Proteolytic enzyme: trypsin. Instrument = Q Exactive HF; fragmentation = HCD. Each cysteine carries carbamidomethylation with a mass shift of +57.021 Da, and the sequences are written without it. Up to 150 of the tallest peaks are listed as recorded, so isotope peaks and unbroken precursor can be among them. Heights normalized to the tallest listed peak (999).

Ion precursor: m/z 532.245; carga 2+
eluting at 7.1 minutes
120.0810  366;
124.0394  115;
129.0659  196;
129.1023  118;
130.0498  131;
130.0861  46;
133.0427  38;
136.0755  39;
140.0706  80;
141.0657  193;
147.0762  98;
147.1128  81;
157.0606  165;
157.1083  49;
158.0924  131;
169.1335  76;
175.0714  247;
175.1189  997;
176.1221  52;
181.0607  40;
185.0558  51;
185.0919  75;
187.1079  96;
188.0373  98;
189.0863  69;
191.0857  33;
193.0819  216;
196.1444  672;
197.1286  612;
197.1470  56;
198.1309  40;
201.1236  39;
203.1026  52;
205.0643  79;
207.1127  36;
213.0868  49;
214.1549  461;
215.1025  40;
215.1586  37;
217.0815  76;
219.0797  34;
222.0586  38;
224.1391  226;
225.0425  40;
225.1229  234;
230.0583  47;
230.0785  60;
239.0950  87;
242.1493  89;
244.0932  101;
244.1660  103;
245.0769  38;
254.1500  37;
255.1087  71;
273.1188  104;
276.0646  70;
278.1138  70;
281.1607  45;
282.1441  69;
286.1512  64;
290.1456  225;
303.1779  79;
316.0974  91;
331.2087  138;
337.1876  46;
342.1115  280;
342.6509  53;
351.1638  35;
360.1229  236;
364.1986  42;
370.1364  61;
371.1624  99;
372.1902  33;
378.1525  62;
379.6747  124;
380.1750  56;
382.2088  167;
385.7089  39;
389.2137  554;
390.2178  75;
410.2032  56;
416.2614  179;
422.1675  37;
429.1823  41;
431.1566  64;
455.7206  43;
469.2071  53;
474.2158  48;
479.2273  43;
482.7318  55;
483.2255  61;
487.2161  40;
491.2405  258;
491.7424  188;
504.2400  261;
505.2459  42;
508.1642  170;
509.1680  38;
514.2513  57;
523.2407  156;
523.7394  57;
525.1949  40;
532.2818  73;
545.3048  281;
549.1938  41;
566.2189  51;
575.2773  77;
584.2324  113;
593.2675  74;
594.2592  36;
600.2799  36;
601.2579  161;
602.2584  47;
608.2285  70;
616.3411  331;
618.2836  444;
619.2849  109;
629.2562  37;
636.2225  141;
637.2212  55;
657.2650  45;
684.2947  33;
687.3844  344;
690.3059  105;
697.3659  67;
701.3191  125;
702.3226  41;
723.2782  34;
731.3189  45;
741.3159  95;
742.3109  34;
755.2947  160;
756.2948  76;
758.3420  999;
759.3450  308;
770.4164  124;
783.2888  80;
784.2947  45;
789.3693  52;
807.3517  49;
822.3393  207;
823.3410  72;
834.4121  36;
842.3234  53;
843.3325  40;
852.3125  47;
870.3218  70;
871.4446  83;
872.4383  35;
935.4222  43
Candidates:
  QLGM[+15.9949]NDVDR, 99%
Modifications: oxidation on M4
Chemical formula: C41H70N14O17S
Monoisotopic mass: 1062.4764 Da
Cleavages seen: 7 of 8
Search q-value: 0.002
Observed mass: 1062.475 Da
Specificity: one end was not made by the enzyme
Assignments:
  758.3420 y7-CH4SO
  175.1189 y1
  389.2137 y3
  214.1549 a2
  618.2836 y5
  759.3450 y7-CH4SO iso1
  504.2400 y4
  225.1229 b2-NH3
  224.1391 b2-H2O
  290.1456 y2
  822.3393 y7
  382.2088 b4-CH4SO
  601.2579 y5-NH3
  523.2407 prec-H2O++
  158.0924 y1-NH3
  701.3191 y6-CH4SO
  619.2849 y5 iso1
  273.1188 y2-NH3
  242.1493 b2
  390.2178 y3 iso1
  823.3410 y7 iso1
  282.1441 b3-NH3
  523.7394 prec-H2O++ iso1
  176.1221 y1 iso1
  157.1083 y1-H2O
  602.2584 y5-NH3 iso1
  657.2650 b6-H2O
  281.1607 b3-H2O
  935.4222 y8
  505.2459 y4 iso1
  429.1823 b4-NH3
  702.3226 y6-CH4SO iso1
  487.2161 y4-NH3
  215.1586 a2 iso1
  372.1902 y3-NH3